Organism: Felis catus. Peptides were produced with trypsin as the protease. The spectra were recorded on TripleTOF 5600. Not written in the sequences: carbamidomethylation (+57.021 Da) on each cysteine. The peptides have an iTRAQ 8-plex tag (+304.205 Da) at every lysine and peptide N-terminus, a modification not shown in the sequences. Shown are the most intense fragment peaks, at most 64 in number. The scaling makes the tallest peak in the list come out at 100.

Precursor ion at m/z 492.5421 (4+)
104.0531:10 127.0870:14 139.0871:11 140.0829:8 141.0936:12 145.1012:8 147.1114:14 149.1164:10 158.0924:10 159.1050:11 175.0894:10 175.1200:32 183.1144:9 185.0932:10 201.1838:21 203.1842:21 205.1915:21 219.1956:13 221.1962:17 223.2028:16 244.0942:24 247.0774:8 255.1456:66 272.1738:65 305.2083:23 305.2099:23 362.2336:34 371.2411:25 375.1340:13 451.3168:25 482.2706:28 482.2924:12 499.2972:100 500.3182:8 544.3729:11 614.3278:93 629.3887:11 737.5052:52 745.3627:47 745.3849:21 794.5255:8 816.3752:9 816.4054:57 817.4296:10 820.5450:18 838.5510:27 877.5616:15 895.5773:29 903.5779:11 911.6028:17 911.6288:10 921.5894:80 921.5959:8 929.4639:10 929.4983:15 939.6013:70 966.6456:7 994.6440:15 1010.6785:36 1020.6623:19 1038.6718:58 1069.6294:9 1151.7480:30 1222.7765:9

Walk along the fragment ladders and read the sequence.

Given a precursor m/z of 492.5421 and a charge of 4+, the neutral mass equals 1966.139 Da.

y series from the C-terminal end, starting value H2O + H+ (19.018):
y1 175.1200: +156.1022 = R
y2 272.1738: +97.0538 = P
y3 371.2411: +99.0673 = V
y4 499.2972: +128.0561 = Q
y5 614.3278: +115.0306 = D
y6 745.3627: +131.0349 = M
y7 816.4054: +71.0427 = A
y8 929.4983: +113.0929 = L/I
End of the y ladder to MH+: 1037.65 = a gap that this step does not resolve

b series (read from the N-terminus; start 1.007, a proton):
b1 737.5052: +736.4979 = K(+304.21) with the terminal +304.21
b2 838.5510: +101.0458 = T
b3 939.6013: +101.0503 = T
b4 1038.6718: +99.0705 = V
b5 1151.7480: +113.0762 = L/I
b6 1222.7765: +71.0285 = A

The spectrum is assigned to KTTVLAMDQVPR, calculated mass 1966.149 Da. The steps do not tell L from I, so the letters chosen there are not shown by the ladders.

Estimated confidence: confident
Labelled peaks: 104.0531 (M immonium), 158.0924 (y1-NH3+), 175.1200 (y1+), 244.0942 (internal DQ), 255.1456 (y2-NH3+), 272.1738 (y2+), 305.2099 (tag ion), 371.2411 (y3+), 375.1340 (internal MDQ), 482.2706 (y4-NH3+), 499.2972 (y4+), 614.3278 (y5+), 737.5052 (b1+), 745.3627 (y6+), 816.4054 (y7+), 820.5450 (b2-H2O+), 838.5510 (b2+), 911.6028 (a3+), 921.5959 (b3-H2O+), 929.4983 (y8+), 939.6013 (b3+), 1010.6785 (a4+), 1020.6623 (b4-H2O+), 1038.6718 (b4+), 1151.7480 (b5+), 1222.7765 (b6+)